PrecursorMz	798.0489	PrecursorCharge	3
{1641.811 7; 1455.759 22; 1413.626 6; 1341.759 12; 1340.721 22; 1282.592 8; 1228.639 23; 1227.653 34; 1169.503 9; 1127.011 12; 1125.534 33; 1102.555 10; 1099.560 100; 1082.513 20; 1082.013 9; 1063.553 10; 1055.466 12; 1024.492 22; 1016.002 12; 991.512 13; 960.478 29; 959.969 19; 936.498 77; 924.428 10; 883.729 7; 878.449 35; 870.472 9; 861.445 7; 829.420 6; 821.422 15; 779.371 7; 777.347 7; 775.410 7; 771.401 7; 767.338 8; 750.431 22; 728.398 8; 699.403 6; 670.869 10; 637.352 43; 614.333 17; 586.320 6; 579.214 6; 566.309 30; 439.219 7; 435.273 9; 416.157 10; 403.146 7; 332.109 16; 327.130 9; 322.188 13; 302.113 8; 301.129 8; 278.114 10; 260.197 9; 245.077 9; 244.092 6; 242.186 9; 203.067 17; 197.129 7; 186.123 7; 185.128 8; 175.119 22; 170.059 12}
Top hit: AASDEYNWDLKYGEIAMIFR - 0.99
Calculated monoisotopic mass: 2391.1205 Da | Matched intensity: 74% | Bonds covered: 17 of 19 | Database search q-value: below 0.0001 | Residues whose order the peaks leave open: G13-E14
Assignments:
y1	175.119
internal IA	185.128
internal SD	203.067
internal LK	242.186
internal DE	245.077
internal YN	278.114
internal NW	301.129
internal WD	302.113
y2	322.188
b4-H2O	327.130
internal SDE	332.109
internal ASDE	403.146
internal NWD	416.157
y3	435.273
y4	566.309
y10^2	614.333
y5	637.352
y11^2	670.869
y12^2	728.398
y6	750.431
y13^2	821.422
y14^2	878.449
y8	936.498
y15^2	959.969
y15^2+i	960.478
y16-NH3^2	1016.002
y16^2	1024.492
y17^2	1082.013
y9-NH3	1082.513
y9	1099.560
y18^2	1125.534
y10	1227.653
y11	1340.721
y12	1455.759

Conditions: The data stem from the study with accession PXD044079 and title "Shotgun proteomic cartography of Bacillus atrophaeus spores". The biological material was derived from Bacillus atrophaeus ATCC 9372. Protein digestion was performed with trypsin. Instrument | Q Exactive HF.